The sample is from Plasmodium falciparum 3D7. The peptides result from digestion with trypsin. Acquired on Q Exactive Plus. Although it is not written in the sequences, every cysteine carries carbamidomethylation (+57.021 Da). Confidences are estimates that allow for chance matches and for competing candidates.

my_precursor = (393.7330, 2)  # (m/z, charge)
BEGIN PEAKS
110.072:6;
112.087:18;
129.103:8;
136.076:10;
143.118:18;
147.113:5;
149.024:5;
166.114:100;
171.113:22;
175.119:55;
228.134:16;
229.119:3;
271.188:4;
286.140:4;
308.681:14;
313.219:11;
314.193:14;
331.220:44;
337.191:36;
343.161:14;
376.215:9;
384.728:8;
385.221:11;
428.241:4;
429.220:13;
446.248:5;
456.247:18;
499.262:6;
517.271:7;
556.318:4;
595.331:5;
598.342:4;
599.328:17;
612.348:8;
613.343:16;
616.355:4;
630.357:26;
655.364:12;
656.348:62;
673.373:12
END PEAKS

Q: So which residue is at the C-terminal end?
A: Arginine, R.

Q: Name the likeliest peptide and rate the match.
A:
  LGGIDRR (very high)

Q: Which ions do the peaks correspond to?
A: y1 = 175.119, y2 = 331.220, y3 = 446.248, y5 = 616.355, y5++ = 308.681, y6 = 673.373, y6++ = 337.191, b2 = 171.113, b3 = 228.134, b5 = 456.247, b6 = 612.348, y2-NH3 = 314.193, y3-H2O = 428.241, y3-NH3 = 429.220, y5-H2O = 598.342, y5-NH3 = 599.328, y6-H2O = 655.364, y6-NH3 = 656.348, a2 = 143.118, precursor-H2O++ = 384.728, precursor-NH3++ = 385.221, internal-ID = 229.119, internal-GID = 286.140, internal-GGID = 343.161, immonium R-NH3 = 112.087

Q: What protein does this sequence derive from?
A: Elongation factor 1-alpha (PF3D7_1357000, Q8I0P6), residues 31 to 37.